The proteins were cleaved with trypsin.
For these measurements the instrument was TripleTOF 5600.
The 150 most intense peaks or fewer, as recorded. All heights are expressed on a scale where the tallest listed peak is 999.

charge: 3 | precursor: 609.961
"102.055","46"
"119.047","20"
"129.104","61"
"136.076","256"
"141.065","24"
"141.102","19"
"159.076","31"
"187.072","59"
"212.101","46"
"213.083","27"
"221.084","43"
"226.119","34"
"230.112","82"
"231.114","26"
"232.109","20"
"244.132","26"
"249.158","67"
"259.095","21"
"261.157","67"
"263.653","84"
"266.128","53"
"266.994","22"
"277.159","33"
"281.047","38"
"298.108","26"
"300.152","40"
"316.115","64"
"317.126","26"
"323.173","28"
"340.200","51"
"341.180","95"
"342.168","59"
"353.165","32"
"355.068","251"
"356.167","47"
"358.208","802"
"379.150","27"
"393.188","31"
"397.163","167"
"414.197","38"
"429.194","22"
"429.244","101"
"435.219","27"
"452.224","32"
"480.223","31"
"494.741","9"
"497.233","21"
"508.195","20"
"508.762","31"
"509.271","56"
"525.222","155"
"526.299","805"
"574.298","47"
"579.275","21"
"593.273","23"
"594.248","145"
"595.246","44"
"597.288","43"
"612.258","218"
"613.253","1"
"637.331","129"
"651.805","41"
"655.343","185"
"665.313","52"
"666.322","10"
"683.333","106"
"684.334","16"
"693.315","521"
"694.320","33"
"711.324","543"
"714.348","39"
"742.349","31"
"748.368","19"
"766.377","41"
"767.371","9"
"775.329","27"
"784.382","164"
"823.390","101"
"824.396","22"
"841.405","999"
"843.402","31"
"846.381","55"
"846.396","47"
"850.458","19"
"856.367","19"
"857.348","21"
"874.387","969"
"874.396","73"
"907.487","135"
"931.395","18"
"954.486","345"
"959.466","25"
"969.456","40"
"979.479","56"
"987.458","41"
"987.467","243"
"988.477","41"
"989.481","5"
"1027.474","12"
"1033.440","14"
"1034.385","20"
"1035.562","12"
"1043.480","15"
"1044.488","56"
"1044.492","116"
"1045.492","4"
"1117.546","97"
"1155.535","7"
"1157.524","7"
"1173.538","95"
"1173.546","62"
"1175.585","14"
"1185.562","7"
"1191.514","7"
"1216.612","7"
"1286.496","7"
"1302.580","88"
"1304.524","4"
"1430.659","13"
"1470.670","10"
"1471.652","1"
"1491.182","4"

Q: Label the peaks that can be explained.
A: 261.157 (y2); 358.208 (y3); 429.244 (y4); 526.299 (y5); 263.653 (y5^2); 655.343 (y6); 784.382 (y7); 841.405 (y8); 954.486 (y9); 1117.546 (y10); 1216.612 (y11); 397.163 (b3); 525.222 (b4); 612.258 (b5); 711.324 (b6); 356.167 (b6^2); 874.387 (b7); 987.467 (b8); 1044.492 (b9); 1173.538 (b10); 1302.580 (b11); 1470.670 (b13); 129.104 (y1-H2O); 244.132 (y2-NH3); 340.200 (y3-H2O); 341.180 (y3-NH3); 509.271 (y5-NH3); 637.331 (y6-H2O); 766.377 (y7-H2O); 823.390 (y8-H2O); 379.150 (b3-H2O); 508.195 (b4-NH3); 594.248 (b5-H2O); 693.315 (b6-H2O); 856.367 (b7-H2O); 857.348 (b7-NH3); 969.456 (b8-H2O); 1027.474 (b9-NH3); 1155.535 (b10-H2O); 232.109 (a2); 683.333 (a6); 846.396 (a7); 159.076 (internal-GE-CO); 187.072 (internal-GE); 212.101 (internal-PN); 300.152 (internal-LGE); 316.115 (internal-GEE); 429.194 (internal-LGEE); 452.224 (internal-VHQS); 102.055 (imm(E)); 136.076 (imm(Y)); 595.246 (b5-H2O iso1); 684.334 (a6 iso1); 694.320 (b6-H2O iso1); 824.396 (y8-H2O iso1); 988.477 (b8 iso1); 989.481 (b8 iso2); 1045.492 (b9 iso1)

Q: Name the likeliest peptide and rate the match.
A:
  C(cam)VHQSVYLGEEPAPNK (prob. 99%)

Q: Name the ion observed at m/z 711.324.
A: At m/z 711.324: b6, corresponding to the first 6 residues (CVHQSV), charge 1+.

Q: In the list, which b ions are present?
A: b3, b4, b5, b6, b7, b8, b9, b10, b11 and b13.

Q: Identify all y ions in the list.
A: y2, y3, y4, y5, y6, y7, y8, y9, y10 and y11.